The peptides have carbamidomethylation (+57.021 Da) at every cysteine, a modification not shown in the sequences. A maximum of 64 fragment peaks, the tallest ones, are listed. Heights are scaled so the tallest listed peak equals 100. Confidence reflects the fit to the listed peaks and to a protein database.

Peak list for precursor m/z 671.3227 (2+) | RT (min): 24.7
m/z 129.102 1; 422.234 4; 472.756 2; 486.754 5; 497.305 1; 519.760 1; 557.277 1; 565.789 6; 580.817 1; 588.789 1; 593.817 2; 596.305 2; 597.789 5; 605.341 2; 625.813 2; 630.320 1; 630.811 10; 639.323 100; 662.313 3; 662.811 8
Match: RRCKLEEM[Oxidation]GF
Confidence: highly likely
PTMs: oxidation on M8 | Share of listed intensity explained: 76% | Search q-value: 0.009
Interpreted peaks: 422.234 -> b6^2; 486.754 -> b7^2; 588.789 -> b9^2; 639.323 -> precursor-64^2; 662.313 -> precursor-18^2; 662.811 -> precursor-17^2

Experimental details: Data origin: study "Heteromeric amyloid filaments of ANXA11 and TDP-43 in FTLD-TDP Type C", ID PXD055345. The sample is from Homo sapiens. The sample: material: prefrontal cortex, sarkosyl-insoluble filament extract; clinical group: FTLD-TDP type C; extract: sarkosyl-insoluble, chymotrypsin digest; fraction: 2. The protein sample was treated with chymotrypsin for digestion. Fragment spectra were generated by HCD and measured on Q Exactive Plus.